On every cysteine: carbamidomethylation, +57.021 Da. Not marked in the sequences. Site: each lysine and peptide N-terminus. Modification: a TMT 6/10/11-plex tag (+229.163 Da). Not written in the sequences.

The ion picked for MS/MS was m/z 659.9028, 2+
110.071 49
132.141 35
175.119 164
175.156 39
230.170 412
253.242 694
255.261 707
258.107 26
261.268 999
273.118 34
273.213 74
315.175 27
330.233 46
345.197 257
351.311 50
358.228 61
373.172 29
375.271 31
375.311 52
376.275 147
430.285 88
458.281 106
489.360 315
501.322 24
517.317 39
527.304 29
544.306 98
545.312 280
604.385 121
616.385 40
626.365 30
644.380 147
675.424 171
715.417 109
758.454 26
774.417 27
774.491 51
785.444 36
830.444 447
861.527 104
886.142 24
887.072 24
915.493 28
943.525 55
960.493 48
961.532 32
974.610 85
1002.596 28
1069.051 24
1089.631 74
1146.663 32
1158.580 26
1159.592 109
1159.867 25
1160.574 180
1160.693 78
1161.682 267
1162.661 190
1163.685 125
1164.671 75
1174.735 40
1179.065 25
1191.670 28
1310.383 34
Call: DLSVADLK (prob. 99%)
Modifications: only the fixed ones
Molecular formula: C53[13C]8H105N11[15N]2O18
Theoretical neutral mass: 1317.7910 Da
Matched intensity: 39%
Cleavages seen: 7 of 7
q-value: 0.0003
Protein match: Tubulin-folding cofactor B (MGAL_10B078236, A0A8B6E569)
Location: 32-39
Taxon: Mytilus galloprovincialis
Measured neutral mass: 1317.791 Da
Ion assignments:
110.071 49 n/a
132.141 35 n/a
175.119 164 n/a
175.156 39 n/a
230.170 412 cleaved tag
253.242 694 n/a
255.261 707 n/a
258.107 26 n/a
261.268 999 n/a
273.118 34 n/a
273.213 74 n/a
315.175 27 n/a
330.233 46 n/a
345.197 257 b1
351.311 50 n/a
358.228 61 n/a
373.172 29 int. SVAD
375.271 31 n/a
375.311 52 n/a
376.275 147 y1
430.285 88 a2
458.281 106 b2
489.360 315 y2
501.322 24 n/a
517.317 39 a3
527.304 29 b3-18
544.306 98 n/a
545.312 280 b3
604.385 121 y3
616.385 40 a4
626.365 30 b4-18
644.380 147 b4
675.424 171 y4
715.417 109 b5
758.454 26 n/a
774.417 27 n/a
774.491 51 y5
785.444 36 n/a
830.444 447 b6
861.527 104 y6
886.142 24 n/a
887.072 24 n/a
915.493 28 n/a
943.525 55 b7
960.493 48 n/a
961.532 32 n/a
974.610 85 y7
1002.596 28 n/a
1069.051 24 n/a
1089.631 74 n/a
1146.663 32 n/a
1158.580 26 n/a
1159.592 109 n/a
1159.867 25 n/a
1160.574 180 n/a
1160.693 78 n/a
1161.682 267 n/a
1162.661 190 n/a
1163.685 125 n/a
1164.671 75 n/a
1174.735 40 n/a
1179.065 25 n/a
1191.670 28 n/a
1310.383 34 n/a

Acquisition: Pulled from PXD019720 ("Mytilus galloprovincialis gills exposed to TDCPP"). The sample was sourced from Mytilus galloprovincialis. Sample conditions: run type: fraction series; material: gills; mixed conditions: control, solvent control (acetone) and TDCPP 10 µg/L at 7 and 28 days; extract: high pH reversed-phase peptide fraction; fraction: fraction 4. Digestion was done with trypsin. These spectra were measured on LTQ Orbitrap Elite.